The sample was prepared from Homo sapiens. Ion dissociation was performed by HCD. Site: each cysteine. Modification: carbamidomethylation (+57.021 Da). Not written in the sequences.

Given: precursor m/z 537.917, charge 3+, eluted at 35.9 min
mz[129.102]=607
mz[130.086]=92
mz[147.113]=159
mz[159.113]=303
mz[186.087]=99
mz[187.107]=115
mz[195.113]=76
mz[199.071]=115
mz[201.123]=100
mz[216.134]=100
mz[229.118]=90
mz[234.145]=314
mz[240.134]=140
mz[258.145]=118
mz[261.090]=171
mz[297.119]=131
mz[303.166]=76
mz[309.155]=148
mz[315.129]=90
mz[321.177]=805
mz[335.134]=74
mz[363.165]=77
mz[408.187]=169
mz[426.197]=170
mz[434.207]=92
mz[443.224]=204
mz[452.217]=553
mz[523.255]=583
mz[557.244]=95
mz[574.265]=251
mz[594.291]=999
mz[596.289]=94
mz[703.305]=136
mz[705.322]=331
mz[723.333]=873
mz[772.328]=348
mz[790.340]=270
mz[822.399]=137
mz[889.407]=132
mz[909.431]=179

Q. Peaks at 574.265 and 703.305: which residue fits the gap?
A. The distance between the peaks is 129.040, which fits the residue mass of glutamate (E), 129.043.

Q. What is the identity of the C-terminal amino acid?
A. Lysine, written K.

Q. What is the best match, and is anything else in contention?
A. KEGQMESVEAAMSSK - 99%

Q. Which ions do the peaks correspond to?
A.
  594.291 y6
  723.333 y7
  321.177 y3
  129.102 y1-H2O
  523.255 y5
  452.217 y4
  772.328 b7-H2O
  705.322 y7-H2O
  234.145 y2
  159.113 internal-SV-CO
  790.340 b7
  574.265 b5
  443.224 b4
  909.431 y9
  261.090 internal-ME
  426.197 b4-NH3
  147.113 y1
  240.134 b2-H2O
  822.399 y8
  703.305 b6
  889.407 b8
  297.119 internal-EGQ-H2O
  258.145 b2
  187.107 internal-SV
  201.123 internal-VE-CO
  216.134 y2-H2O
  186.087 internal-GQ
  557.244 b5-NH3
  434.207 y4-H2O
  130.086 y1-NH3
  315.129 internal-EGQ
  229.118 internal-VE
  303.166 y3-H2O